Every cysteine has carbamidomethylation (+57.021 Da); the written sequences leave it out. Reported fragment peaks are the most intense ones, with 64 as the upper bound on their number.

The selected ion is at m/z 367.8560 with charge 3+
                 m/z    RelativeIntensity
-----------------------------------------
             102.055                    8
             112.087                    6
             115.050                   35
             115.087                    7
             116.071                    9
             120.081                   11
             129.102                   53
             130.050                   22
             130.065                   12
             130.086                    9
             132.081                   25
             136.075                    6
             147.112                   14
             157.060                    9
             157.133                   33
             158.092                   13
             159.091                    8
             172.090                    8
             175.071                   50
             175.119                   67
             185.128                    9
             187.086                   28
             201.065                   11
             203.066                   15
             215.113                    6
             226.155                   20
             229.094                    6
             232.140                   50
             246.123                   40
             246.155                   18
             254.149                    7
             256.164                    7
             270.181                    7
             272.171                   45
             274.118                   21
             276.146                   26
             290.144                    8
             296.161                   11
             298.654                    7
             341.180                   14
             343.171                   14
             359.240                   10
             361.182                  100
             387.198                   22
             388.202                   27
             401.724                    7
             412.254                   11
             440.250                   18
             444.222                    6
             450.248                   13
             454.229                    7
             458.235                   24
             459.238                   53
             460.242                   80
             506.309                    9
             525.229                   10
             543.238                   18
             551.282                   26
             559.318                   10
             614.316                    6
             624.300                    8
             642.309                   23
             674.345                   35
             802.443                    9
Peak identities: 102.055 Imm-E | 112.087 Imm-R-NH3 | 158.092 y1-NH3 | 172.090 y3-H2O^2+ | 175.071 a2 | 175.119 y1 | 203.066 b2 | 215.113 y2-NH3 | 232.140 y2 | 341.180 int PKD | 343.171 y3-H2O | 361.182 y3 | 401.724 y7^2+ | 440.250 int PKDV | 450.248 y8^2+ | 525.229 b5-H2O | 543.238 b5 | 551.282 precursor^2+ | 559.318 y5 | 614.316 a6 | 624.300 b6-H2O | 642.309 b6 | 674.345 y6 | 802.443 y7
Possible peptides:
  DSPKDVVEGR, probability 0.99
Chemical formula: C45H76N14O18; Calculated monoisotopic mass: 1100.5462 Da; Precursor mass error: -0.0 ppm; Matched intensity: 41%; Cleavages seen: 8 of 9; Precursor neutral mass: 1100.546 Da; Order taken from the database: D1-S2

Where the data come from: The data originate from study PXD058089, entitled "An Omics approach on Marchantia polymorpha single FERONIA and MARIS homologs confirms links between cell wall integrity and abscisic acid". The biological material was derived from Marchantia polymorpha. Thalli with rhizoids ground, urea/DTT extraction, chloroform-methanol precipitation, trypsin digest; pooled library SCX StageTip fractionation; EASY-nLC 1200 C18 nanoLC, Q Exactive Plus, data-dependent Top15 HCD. Sample conditions: run type: fraction series; material: thallus with rhizoids; pooled conditions: Tak-1, Tak-2, Mpfer-1, Mpmri-1; extract: strong cation exchange fractionation; fraction: SCX fraction 6. Digestion: trypsin. Spectra were recorded on Q Exactive Plus using HCD fragmentation.